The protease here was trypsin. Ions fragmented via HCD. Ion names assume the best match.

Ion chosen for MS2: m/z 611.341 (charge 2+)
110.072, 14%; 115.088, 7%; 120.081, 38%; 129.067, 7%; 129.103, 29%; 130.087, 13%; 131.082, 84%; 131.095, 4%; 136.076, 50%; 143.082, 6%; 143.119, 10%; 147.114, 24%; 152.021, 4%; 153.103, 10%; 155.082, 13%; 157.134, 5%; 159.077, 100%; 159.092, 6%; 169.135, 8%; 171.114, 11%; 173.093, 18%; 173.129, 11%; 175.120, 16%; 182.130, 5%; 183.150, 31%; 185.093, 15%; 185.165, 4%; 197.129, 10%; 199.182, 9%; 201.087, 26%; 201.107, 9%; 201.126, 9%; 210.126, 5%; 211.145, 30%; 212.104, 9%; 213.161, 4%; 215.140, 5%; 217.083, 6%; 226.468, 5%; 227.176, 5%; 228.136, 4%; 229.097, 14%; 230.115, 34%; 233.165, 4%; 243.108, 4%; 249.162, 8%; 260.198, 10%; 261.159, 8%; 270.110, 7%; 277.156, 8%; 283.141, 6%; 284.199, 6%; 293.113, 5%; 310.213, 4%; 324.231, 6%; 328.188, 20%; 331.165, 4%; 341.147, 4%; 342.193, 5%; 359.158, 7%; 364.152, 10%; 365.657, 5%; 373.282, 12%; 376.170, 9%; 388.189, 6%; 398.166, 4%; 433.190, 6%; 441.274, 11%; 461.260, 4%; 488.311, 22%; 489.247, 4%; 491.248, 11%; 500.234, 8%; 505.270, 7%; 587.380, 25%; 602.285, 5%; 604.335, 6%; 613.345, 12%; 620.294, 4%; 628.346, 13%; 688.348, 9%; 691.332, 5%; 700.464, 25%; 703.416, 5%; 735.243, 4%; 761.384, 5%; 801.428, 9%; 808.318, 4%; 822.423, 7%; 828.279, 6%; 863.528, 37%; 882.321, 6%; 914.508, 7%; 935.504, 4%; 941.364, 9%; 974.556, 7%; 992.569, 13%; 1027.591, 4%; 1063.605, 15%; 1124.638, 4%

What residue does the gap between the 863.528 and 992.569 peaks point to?
The gap equals 129.041 and corresponds to glutamate (E), which has a residue mass of 129.043.

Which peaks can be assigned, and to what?
147.114: y_1 +K | 260.198: y_2 +L | 373.282: y_3 +L | 488.311: y_4 +D | 587.380: y_5 +V | 700.464: y_6 +L | 863.528: y_7 +Y | 992.569: y_8 +E | 1063.605: y_9 +A | 159.077: b_2 +SA | 230.115: b_3 +A | 359.158: b_4 +E | 129.103: y_1-H2O | 130.087: y_1-NH3 | 974.556: y_8-H2O | 212.104: b_3-H2O | 341.147: b_4-H2O | 131.082: a_2 | 331.165: a_4 | 115.088: int AA-CO | 143.082: int AA | 173.093: int AE-CO | 185.165: int LV-CO | 199.182: int LL-CO | 201.087: int AE | 213.161: int LV | 227.176: int LL | 249.162: int YL-CO | 277.156: int YL | 293.113: int EY | 328.188: int LVD | 364.152: int AEY | 441.274: int LVDL | 505.270: int EYLV | 136.076: imm Y

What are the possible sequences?
SAAEYLVDLLK
Match confidence: 0.99
Not ruled out: none

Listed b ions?
b2, b3 and b4.